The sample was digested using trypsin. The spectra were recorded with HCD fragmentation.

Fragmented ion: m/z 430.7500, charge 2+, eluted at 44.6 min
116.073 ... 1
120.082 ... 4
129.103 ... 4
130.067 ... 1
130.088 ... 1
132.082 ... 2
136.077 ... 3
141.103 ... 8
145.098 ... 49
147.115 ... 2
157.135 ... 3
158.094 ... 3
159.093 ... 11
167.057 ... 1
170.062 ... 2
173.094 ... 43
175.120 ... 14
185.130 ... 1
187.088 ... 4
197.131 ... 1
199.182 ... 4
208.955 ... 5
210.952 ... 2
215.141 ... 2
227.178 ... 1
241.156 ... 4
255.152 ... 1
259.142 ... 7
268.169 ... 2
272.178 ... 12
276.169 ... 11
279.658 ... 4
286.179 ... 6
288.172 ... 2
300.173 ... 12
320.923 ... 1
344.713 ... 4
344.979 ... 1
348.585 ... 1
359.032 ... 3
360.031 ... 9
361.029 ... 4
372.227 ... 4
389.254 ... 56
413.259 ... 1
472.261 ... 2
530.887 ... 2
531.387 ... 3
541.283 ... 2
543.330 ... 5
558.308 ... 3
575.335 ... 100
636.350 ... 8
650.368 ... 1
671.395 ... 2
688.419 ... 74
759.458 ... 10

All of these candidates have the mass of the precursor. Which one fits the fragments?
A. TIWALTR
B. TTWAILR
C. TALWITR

C fits best. Compare the matched b and y ions: 6 for A, 2 for B and 11 for C.

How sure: 90%
Peak identities:
m/z 575.335: y4+
m/z 688.419: y5+
m/z 389.254: y3+
m/z 145.098: a2+
m/z 173.094: b2+
m/z 175.120: y1+
m/z 300.173: int(LW)
m/z 272.178: int(LW-CO)
m/z 276.169: y2+
m/z 159.093: imm(W)
m/z 759.458: y6+
m/z 259.142: y2-NH3+
m/z 286.179: b3+
m/z 344.713: y5++
m/z 372.227: y3-NH3+
m/z 279.658: y4-NH3++
m/z 157.135: int(AL-CO)
m/z 558.308: y4-NH3+
m/z 158.094: y1-NH3+
m/z 268.169: b3-H2O+
m/z 215.141: int(IT)
m/z 472.261: b4+
m/z 288.172: y4++
m/z 671.395: y5-NH3+
m/z 185.130: int(AL)
m/z 413.259: int(LWI)
m/z 197.131: int(IT-H2O)